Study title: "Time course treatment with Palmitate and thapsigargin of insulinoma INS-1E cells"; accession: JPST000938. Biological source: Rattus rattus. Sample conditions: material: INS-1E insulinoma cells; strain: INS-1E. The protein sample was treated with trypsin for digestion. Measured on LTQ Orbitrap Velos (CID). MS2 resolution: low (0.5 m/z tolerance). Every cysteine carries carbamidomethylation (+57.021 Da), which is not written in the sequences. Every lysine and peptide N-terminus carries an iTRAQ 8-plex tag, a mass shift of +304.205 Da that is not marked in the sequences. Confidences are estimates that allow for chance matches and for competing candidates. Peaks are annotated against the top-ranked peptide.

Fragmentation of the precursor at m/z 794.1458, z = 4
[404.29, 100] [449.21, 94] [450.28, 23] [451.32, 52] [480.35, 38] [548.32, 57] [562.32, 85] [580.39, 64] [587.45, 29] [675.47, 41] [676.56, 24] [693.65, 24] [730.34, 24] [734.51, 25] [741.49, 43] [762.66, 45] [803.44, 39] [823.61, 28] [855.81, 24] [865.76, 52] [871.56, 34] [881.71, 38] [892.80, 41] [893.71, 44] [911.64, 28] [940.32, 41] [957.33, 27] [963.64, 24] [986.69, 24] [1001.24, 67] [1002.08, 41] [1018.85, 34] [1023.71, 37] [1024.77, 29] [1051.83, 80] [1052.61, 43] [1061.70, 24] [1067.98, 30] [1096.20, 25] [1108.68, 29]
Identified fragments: 404.29 [b1]; 449.21 [y3]; 562.32 [y4]; 1051.83 [y17²⁺]; 1001.24 [y16²⁺]; 762.66 [y12²⁺]; 892.80 [y14²⁺]; 675.47 [y5]; 940.32 [b15²⁺]; 803.44 [y6]; 587.45 [b9²⁺]; 957.33 [y15²⁺]; 450.28 [y3 isotope]
Sequence: VPSGGQELTSEFNEVLESYQLLCNR [90%]
Modified residues: only the fixed ones
Chemical formula: C130[13C]7H217N36[15N]O47S
Precursor error: -3.5 ppm
Explained intensity: 43%
Backbone bonds with an ion: 11 of 24
Source protein: Utrophin (Utrn, G3V7L1)
Protein positions: 1196-1220
Residues whose order the peaks leave open: P2-L8, F12-N13, E14-V15, L16-Y19, C23-R25